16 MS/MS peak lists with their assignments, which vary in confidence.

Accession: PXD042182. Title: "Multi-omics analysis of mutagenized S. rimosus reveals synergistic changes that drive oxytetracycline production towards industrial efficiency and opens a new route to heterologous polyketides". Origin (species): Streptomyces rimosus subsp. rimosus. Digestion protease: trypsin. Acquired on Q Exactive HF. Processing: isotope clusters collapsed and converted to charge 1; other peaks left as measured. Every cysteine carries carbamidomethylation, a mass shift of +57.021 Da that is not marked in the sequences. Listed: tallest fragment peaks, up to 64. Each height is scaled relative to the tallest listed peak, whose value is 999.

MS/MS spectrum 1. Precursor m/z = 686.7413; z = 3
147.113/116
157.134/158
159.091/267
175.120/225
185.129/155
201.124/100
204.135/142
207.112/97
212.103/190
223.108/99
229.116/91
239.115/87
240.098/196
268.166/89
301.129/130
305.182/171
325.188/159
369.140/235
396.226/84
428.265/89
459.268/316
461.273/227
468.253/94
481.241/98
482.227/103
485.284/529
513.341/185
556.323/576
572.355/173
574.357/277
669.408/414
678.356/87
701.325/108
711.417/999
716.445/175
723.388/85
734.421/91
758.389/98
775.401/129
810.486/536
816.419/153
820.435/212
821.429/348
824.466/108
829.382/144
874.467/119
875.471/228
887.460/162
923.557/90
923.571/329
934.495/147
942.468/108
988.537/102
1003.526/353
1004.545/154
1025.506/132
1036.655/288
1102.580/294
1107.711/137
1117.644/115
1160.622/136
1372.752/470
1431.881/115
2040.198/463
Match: QQELKPNLALLVHLGVTGK [firm]
Molecular formula: C93H160N26O26 | Monoisotopic mass: 2057.1997 Da | Mass error: +1.1 ppm | Intensity explained: 42% | Protein match: DNA-binding transcriptional repressor FabR (SRIMR7_22895, A0ABY3Z4W7)
Matched peaks: y1+ = 147.11 | LA-CO internal = 157.13 | LA internal = 185.13 | VT internal = 201.12 | y2+ = 204.14 | PN internal = 212.10 | b2-H2O+ = 239.12 | b2-NH3+ = 240.10 | y3+ = 305.18 | PNL internal = 325.19 | b3-NH3+ = 369.14 | PNLA internal = 396.23 | y5+ = 461.27 | b4-H2O+ = 481.24 | b4-NH3+ = 482.23 | y6+ = 574.36 | y7+ = 711.42 | y14++ = 716.45 | b13-NH3++ = 734.42 | y8+ = 810.49 | b7-H2O+ = 820.44 | y9+ = 923.57 | b8-NH3+ = 934.50 | y10+ = 1036.66 | b10-H2O+ = 1117.64 | y14+ = 1431.88

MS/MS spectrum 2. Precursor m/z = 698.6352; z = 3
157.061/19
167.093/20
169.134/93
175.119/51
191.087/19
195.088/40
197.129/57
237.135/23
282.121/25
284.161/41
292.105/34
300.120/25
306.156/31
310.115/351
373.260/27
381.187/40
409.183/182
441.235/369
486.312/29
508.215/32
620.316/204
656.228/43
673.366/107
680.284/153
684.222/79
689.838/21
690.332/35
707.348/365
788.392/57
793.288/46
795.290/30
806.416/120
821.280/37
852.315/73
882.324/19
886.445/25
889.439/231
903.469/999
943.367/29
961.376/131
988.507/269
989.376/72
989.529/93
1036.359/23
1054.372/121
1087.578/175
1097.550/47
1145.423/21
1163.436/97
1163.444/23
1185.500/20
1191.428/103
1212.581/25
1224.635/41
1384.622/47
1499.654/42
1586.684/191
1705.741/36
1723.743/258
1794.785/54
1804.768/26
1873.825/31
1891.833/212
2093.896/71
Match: SDPAHSDGDDGHPVSPSFNR [firm]
Molecular formula: C86H124N28O34 | Monoisotopic mass: 2092.8835 Da | Mass error: +0.1 ppm | Intensity explained: 60% | Protein match: NAD-specific glutamate dehydrogenase (gdhB2, A0ABY3Z564)
Matched peaks: GH-CO internal = 167.09 | PV-CO internal = 169.13 | y1+ = 175.12 | GH internal = 195.09 | PV internal = 197.13 | PVS internal = 284.16 | b3+ = 300.12 | PAH internal = 306.16 | DGH internal = 310.12 | b5+ = 508.22 | y5+ = 620.32 | y6+ = 707.35 | y7+ = 806.42 | b9+ = 882.32 | y8-NH3+ = 886.45 | y8+ = 903.47 | b11-H2O+ = 1036.36 | b11+ = 1054.37 | y10+ = 1097.55 | a12+ = 1163.44 | b12+ = 1191.43 | y11+ = 1212.58 | y13+ = 1384.62 | y14+ = 1499.65 | y15+ = 1586.68 | y16-H2O+ = 1705.74 | y16+ = 1723.74 | y17+ = 1794.79 | y18-H2O+ = 1873.83 | y18+ = 1891.83 | precursor+ = 2093.90

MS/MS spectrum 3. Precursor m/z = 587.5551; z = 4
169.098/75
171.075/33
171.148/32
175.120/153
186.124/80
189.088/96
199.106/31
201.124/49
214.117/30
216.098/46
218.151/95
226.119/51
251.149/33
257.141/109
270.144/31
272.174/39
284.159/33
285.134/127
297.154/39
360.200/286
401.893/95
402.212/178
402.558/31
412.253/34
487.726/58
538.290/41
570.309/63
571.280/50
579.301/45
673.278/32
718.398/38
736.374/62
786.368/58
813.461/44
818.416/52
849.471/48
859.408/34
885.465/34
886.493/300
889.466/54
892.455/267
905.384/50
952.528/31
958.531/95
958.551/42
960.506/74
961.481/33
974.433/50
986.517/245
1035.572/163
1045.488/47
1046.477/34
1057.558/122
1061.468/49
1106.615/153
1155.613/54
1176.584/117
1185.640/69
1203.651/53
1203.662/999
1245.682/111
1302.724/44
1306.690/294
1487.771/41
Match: TSLDKDAQDAVPAGAGRPEIHAK [good]
Molecular formula: C99H163N31O35 | Monoisotopic mass: 2346.1928 Da | Mass error: -0.6 ppm | Intensity explained: 34% | Protein match: Protein translocase subunit SecA (secA, A0ABY3Z7G9)
Matched peaks: b2-H2O+ = 171.08 | b2+ = 189.09 | y2-NH3+ = 201.12 | y2+ = 218.15 | PAG internal = 226.12 | b3-H2O+ = 284.16 | PAGA internal = 297.15 | y12+++ = 401.89 | b9++ = 487.73 | b17-H2O++ = 818.42 | y10+ = 1035.57 | b10+ = 1045.49 | y11+ = 1106.62 | y12-H2O+ = 1185.64 | y12+ = 1203.66 | y13+ = 1302.72

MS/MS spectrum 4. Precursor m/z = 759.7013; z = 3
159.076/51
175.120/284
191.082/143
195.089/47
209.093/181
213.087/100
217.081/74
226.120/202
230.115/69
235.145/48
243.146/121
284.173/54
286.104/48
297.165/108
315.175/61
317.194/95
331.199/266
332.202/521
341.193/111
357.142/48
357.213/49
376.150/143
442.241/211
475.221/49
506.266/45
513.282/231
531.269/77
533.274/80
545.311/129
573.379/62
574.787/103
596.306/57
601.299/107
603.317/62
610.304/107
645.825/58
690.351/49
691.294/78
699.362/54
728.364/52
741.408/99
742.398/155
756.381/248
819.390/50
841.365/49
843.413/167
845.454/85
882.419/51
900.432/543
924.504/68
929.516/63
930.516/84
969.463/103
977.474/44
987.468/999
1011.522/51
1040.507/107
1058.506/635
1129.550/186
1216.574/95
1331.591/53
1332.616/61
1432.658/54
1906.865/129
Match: NKKPDYVTDSAASGSGWATGHK [firm]
Molecular formula: C98H149N29O34 | Monoisotopic mass: 2276.0822 Da | Mass error: -0.0 ppm | Intensity explained: 64% | Protein match: Alkaline phosphatase (phoA2, A0ABY3Z2N8)
Matched peaks: SA internal = 159.08 | GH internal = 195.09 | PD internal = 213.09 | TD internal = 217.08 | b2-NH3+ = 226.12 | SAA internal = 230.12 | b2+ = 243.15 | y2+ = 284.17 | y3+ = 341.19 | PDY internal = 376.15 | y4+ = 442.24 | PDYV internal = 475.22 | y5+ = 513.28 | b9++ = 531.27 | b10++ = 574.79 | b11-H2O++ = 601.30 | b11++ = 610.30 | b12++ = 645.83 | PDYVTD internal = 691.29 | y6+ = 699.36 | y7+ = 756.38 | y8+ = 843.41 | b7+ = 845.45 | y9-H2O+ = 882.42 | y9+ = 900.43 | y10-H2O+ = 969.46 | y10+ = 987.47 | y11-H2O+ = 1040.51 | y11+ = 1058.51 | y12+ = 1129.55 | y13+ = 1216.57 | y14+ = 1331.59 | y15+ = 1432.66 | y19+ = 1906.87

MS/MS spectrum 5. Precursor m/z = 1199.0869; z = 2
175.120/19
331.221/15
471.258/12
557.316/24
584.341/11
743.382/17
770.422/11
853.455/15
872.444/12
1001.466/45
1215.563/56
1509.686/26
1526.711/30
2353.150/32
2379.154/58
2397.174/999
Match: IAIGSAAWTPVDVDEEGEPERR [good]
Molecular formula: C103H161N29O37 | Monoisotopic mass: 2396.1608 Da | Mass error: -0.7 ppm | Intensity explained: 92% | Protein match: Cell shape-determining protein MreB (mreB1, A0ABY3Z5X3)
Matched peaks: y1+ = 175.12 | y2+ = 331.22 | y4+ = 557.32 | b7+ = 584.34 | y6+ = 743.38 | b8+ = 770.42 | b9-H2O+ = 853.46 | y8+ = 1001.47 | y10+ = 1215.56 | y13-NH3+ = 1509.69 | y13+ = 1526.71 | precursor+ = 2397.17

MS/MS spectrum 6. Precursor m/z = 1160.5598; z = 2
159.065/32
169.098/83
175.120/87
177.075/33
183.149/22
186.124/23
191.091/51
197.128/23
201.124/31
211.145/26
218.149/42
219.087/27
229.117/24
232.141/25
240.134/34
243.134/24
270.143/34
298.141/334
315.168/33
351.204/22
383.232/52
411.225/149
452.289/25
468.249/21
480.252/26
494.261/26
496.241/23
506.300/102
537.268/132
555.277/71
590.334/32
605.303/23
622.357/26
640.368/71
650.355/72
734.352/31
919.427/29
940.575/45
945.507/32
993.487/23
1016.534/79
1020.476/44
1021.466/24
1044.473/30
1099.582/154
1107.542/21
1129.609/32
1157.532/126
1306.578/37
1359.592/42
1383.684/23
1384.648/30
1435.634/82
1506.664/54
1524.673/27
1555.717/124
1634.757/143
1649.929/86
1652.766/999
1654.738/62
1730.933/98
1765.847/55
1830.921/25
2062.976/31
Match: GSLPAEIPPVSDHTFYDFEAK [firm]
Molecular formula: C107H154N24O34 | Monoisotopic mass: 2319.1059 Da | Mass error: -0.4 ppm | Intensity explained: 61% | Protein match: D-alanine--D-alanine ligase (ddl, A0ABY3YZ19)
Matched peaks: PA internal = 169.10 | LP-CO internal = 183.15 | PV internal = 197.13 | y2-NH3+ = 201.12 | LP internal = 211.15 | y2+ = 218.15 | b3-H2O+ = 240.13 | EI internal = 243.13 | PAE internal = 298.14 | LPAE internal = 411.23 | y4+ = 494.26 | PPVSD internal = 496.24 | b6-H2O+ = 537.27 | b6+ = 555.28 | b7-H2O+ = 650.36 | y7+ = 919.43 | y8+ = 1020.48 | y9+ = 1157.53 | y11+ = 1359.59 | b14-H2O+ = 1383.68 | y13+ = 1555.72 | y14-H2O+ = 1634.76 | y14+ = 1652.77 | y15+ = 1765.85 | y18+ = 2062.98

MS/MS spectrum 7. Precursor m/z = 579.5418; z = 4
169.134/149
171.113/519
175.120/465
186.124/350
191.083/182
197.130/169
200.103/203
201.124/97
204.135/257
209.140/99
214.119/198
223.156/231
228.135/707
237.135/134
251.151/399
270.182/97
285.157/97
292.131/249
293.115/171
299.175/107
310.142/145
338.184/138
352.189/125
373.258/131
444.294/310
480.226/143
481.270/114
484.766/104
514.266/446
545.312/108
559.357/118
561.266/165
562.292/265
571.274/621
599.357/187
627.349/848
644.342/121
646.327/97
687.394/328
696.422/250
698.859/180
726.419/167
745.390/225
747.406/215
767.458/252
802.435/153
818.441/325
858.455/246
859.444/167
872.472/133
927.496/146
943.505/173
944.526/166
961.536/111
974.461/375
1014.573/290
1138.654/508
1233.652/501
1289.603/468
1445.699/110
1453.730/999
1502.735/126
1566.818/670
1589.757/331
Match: DRELIVSGGVDTVGDRPETDGK [good]
Molecular formula: C95H159N29O38 | Monoisotopic mass: 2314.1401 Da | Mass error: -0.9 ppm | Intensity explained: 25% | Protein match: NADH-quinone oxidoreductase subunit H (nqo6, A0ABY3Z3C7)
Matched peaks: y2-H2O+ = 186.12 | y2+ = 204.14 | GGV internal = 214.12 | b4+ = 514.27 | b11-H2O++ = 562.29 | a5+ = 599.36 | b5+ = 627.35 | b6+ = 726.42 | b9+ = 927.50 | y9+ = 974.46 | y12+ = 1289.60 | y14+ = 1445.70 | y16+ = 1589.76

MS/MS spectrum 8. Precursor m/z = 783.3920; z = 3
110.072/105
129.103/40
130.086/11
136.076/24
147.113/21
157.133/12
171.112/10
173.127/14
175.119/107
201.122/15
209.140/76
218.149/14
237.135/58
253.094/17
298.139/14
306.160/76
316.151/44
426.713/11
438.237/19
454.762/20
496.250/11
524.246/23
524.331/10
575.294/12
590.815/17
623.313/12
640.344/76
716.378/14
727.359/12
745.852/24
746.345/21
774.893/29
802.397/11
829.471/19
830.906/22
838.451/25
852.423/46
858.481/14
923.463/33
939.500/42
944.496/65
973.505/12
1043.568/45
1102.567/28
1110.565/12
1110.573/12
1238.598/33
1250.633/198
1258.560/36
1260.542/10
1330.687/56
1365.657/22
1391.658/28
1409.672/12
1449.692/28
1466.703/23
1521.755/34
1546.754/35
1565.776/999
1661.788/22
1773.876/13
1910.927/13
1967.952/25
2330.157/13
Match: TAVRPDPDAVTDHDLGIHGYAK [firm]
Molecular formula: C102H158N30O34 | Monoisotopic mass: 2347.1557 Da | Mass error: -0.6 ppm | Intensity explained: 21% | Protein match: Copper-sensing transcriptional repressor CsoR (csoR, A0ABY3Z2Q6)
Matched peaks: imm. H = 110.07 | y1-H2O+ = 129.10 | y1-NH3+ = 130.09 | imm. Y = 136.08 | y1+ = 147.11 | y2-NH3+ = 201.12 | y2+ = 218.15 | b8++ = 426.71 | y4+ = 438.24 | y5+ = 575.29 | b6-NH3+ = 623.31 | b6+ = 640.34 | b14++ = 745.85 | b15++ = 802.40 | b16++ = 830.91 | b8+ = 852.42 | y8+ = 858.48 | b9+ = 923.46 | y9+ = 973.51 | y10+ = 1110.57 | b12+ = 1238.60 | b17+ = 1773.88 | b18+ = 1910.93 | b19+ = 1967.95

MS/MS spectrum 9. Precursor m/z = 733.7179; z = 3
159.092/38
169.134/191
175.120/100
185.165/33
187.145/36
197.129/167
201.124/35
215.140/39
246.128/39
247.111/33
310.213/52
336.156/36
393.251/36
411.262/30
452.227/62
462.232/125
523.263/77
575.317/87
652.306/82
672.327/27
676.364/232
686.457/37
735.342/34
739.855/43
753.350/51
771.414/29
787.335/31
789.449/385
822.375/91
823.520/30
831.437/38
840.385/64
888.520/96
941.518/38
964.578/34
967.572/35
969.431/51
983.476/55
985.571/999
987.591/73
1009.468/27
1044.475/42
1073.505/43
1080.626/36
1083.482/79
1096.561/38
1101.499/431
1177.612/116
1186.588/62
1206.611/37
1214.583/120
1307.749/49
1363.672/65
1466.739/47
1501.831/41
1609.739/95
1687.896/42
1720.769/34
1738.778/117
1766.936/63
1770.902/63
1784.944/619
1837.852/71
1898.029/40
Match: NTVHAETSFGGIPVLTLGTER [firm]
Molecular formula: C96H155N27O32 | Monoisotopic mass: 2198.1331 Da | Mass error: -0.6 ppm | Intensity explained: 63% | Protein match: Calcineurin-like phosphoesterase (SRIMR7_00745, A0ABY3YSV6)
Matched peaks: PV-CO internal = 169.13 | y1+ = 175.12 | LT-CO internal = 187.15 | PV internal = 197.13 | TV internal = 201.12 | LT internal = 215.14 | IPV internal = 310.21 | TSF internal = 336.16 | PVLT internal = 411.26 | b4+ = 452.23 | y4+ = 462.23 | b5+ = 523.26 | y5+ = 575.32 | b6+ = 652.31 | y6+ = 676.36 | b7-H2O+ = 735.34 | b7+ = 753.35 | y7+ = 789.45 | b8-H2O+ = 822.38 | b8+ = 840.39 | y8+ = 888.52 | y9+ = 985.57 | b10+ = 1044.48 | a11+ = 1073.51 | b11-H2O+ = 1083.48 | b11+ = 1101.50 | a12+ = 1186.59 | b12+ = 1214.58

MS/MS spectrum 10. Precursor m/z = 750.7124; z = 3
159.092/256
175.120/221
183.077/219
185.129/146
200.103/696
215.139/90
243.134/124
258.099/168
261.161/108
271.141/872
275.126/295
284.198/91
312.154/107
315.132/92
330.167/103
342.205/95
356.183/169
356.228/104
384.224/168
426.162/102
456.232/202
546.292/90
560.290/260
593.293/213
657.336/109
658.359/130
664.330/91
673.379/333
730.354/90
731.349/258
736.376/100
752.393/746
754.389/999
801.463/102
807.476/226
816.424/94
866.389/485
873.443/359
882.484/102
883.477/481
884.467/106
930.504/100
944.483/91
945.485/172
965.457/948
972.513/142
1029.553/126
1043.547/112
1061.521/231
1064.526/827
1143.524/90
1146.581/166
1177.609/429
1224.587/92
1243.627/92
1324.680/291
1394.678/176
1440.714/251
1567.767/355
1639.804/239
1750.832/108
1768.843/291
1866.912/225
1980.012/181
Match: AQALVEAGADFLVVDSAHGHSR [firm]
Molecular formula: C97H152N30O32 | Monoisotopic mass: 2249.1189 Da | Mass error: -1.6 ppm | Intensity explained: 46% | Protein match: Inosine-5'-monophosphate dehydrogenase (guaB2, A0ABY3Z4R1)
Matched peaks: y1+ = 175.12 | b2-NH3+ = 183.08 | AL internal = 185.13 | b2+ = 200.10 | FL internal = 261.16 | b3+ = 271.14 | ALV internal = 284.20 | AGAD internal = 315.13 | LVE internal = 342.21 | a4+ = 356.23 | b4+ = 384.22 | y4+ = 456.23 | y5+ = 593.29 | y6+ = 664.33 | y8+ = 866.39 | y9+ = 965.46 | y10+ = 1064.53 | y11+ = 1177.61 | y12+ = 1324.68 | y15+ = 1567.77 | y17-NH3+ = 1750.83 | y18+ = 1866.91 | y19+ = 1980.01

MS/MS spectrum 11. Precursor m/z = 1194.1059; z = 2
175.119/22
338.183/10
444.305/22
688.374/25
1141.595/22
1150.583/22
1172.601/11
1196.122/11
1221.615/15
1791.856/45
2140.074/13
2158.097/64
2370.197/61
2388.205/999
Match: MVPSSLGVSQYAPVPADEDLRR [tentative]
Matched peaks: y1+ = 175.12 | y3+ = 444.31 | y5+ = 688.37 | y10-NH3+ = 1150.58 | y11-NH3+ = 1221.62 | y20-NH3+ = 2140.07

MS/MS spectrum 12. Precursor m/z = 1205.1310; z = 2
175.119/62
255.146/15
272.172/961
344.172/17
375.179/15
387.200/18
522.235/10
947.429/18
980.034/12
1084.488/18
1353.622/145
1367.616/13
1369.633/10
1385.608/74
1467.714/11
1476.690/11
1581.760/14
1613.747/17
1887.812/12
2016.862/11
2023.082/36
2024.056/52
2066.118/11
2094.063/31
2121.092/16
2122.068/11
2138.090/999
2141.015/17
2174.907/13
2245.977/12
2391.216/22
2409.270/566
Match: TGLPVVVNTSLNTAGRPMVDDPR [tentative]
Matched peaks: y1+ = 175.12 | y2-NH3+ = 255.15 | y2+ = 272.17 | y3+ = 387.20 | b20+ = 2023.08 | b21+ = 2138.09 | precursor+ = 2409.27

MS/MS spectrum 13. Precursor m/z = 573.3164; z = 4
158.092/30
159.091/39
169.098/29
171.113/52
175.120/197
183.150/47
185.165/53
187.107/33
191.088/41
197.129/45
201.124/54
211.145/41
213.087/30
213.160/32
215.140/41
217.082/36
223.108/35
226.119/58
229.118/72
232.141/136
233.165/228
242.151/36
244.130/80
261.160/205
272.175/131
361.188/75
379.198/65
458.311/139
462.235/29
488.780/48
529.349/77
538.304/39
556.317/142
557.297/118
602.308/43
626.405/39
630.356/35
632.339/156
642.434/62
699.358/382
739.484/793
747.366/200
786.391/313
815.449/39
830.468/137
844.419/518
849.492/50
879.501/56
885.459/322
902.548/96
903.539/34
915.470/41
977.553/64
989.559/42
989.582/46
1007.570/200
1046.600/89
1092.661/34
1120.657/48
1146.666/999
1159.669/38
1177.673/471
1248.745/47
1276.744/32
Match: LVFLHLDGSEVHLPPHGAPVR [tentative]
Matched peaks: y1-NH3+ = 158.09 | y1+ = 175.12 | a2+ = 185.17 | b2+ = 213.16 | y8+ = 830.47

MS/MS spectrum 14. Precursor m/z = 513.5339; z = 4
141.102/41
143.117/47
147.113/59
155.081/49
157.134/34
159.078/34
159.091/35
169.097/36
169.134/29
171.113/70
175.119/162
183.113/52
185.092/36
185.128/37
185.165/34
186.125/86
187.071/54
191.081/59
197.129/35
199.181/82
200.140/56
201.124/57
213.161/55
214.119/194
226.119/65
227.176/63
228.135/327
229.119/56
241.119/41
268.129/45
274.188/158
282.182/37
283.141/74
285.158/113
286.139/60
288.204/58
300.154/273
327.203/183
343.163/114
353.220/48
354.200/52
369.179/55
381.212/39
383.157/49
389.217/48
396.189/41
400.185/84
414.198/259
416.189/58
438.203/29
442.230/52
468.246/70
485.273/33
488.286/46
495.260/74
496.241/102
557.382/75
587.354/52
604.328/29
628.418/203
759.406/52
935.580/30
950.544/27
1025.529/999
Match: IILTHEVSGLGTAGDVVDVR [good]
Molecular formula: C89H151N25O30 | Monoisotopic mass: 2050.1059 Da | Mass error: +0.3 ppm | Intensity explained: 12% | Protein match: Large ribosomal subunit protein bL9 (rplI, A0ABY3Z316)
Matched peaks: y1+ = 175.12 | a2+ = 199.18 | b2+ = 227.18 | y2+ = 274.19 | y3+ = 389.22 | y4+ = 488.29 | y5+ = 587.35 | y7+ = 759.41 | b9+ = 950.54

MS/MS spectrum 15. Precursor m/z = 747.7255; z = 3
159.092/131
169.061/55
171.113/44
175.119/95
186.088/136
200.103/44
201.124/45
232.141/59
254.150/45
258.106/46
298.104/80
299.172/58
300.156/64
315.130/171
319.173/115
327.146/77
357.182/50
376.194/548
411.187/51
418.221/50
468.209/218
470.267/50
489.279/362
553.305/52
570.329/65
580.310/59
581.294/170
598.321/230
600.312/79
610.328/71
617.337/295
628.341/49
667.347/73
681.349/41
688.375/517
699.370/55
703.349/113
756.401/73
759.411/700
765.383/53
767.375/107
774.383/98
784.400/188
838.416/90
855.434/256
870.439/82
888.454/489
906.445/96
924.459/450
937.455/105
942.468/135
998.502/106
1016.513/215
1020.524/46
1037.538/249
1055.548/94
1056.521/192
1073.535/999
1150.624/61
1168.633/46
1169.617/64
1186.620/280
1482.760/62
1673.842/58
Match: QGELGLWASLLGQEAAQIGSGR [firm]
Molecular formula: C97H157N29O32 | Monoisotopic mass: 2240.1549 Da | Mass error: -0.1 ppm | Intensity explained: 85% | Protein match: 3-methyl-2-oxobutanoate dehydrogenase subunit alpha (bkdA2, A0ABY3Z2U2)
Matched peaks: imm. W = 159.09 | b2-NH3+ = 169.06 | LG internal = 171.11 | y1+ = 175.12 | b2+ = 186.09 | AQ internal = 200.10 | SL internal = 201.12 | y2+ = 232.14 | QE internal = 258.11 | b3-NH3+ = 298.10 | LGQ internal = 299.17 | GEL internal = 300.16 | b3+ = 315.13 | y3+ = 319.17 | y4+ = 376.19 | b4-NH3+ = 411.19 | b5-NH3+ = 468.21 | y5+ = 489.28 | a6+ = 570.33 | b6-H2O+ = 580.31 | b6-NH3+ = 581.29 | b6+ = 598.32 | y6-NH3+ = 600.31 | y6+ = 617.34 | y7+ = 688.38 | a7+ = 756.40 | y8+ = 759.41 | b7-NH3+ = 767.38 | b7+ = 784.40 | b8-NH3+ = 838.42 | b8+ = 855.43 | y9-H2O+ = 870.44 | y9+ = 888.45 | b9-H2O+ = 924.46 | b9+ = 942.47 | y10-H2O+ = 998.50 | y10+ = 1016.51 | b10-H2O+ = 1037.54 | b10+ = 1055.55 | y11+ = 1073.54 | b11-H2O+ = 1150.62 | b11+ = 1168.63 | y12+ = 1186.62 | b14+ = 1482.76

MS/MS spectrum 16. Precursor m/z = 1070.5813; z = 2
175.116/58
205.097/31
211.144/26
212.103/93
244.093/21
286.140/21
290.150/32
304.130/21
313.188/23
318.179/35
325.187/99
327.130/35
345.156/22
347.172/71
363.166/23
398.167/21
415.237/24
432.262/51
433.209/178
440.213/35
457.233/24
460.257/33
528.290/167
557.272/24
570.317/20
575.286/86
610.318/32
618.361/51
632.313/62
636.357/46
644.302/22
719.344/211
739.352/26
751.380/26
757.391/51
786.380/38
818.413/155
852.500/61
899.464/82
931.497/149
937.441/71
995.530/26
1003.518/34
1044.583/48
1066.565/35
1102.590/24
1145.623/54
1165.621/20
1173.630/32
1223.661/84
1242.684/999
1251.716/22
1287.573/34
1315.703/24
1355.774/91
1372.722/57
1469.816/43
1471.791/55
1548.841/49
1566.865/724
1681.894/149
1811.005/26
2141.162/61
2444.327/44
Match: ELDVLVVGGGVVGAGTALDAATR [good]
Molecular formula: C92H158N26O32 | Monoisotopic mass: 2139.1535 Da | Mass error: -2.6 ppm | Intensity explained: 6% | Protein match: Glycerol-3-phosphate dehydrogenase (glpD1, A0ABY3Z5Z3)
Matched peaks: y1+ = 175.12 | b4+ = 457.23 | b5+ = 570.32 | y11+ = 1003.52 | y12+ = 1102.59 | y15+ = 1315.70 | y16+ = 1372.72 | y17+ = 1471.79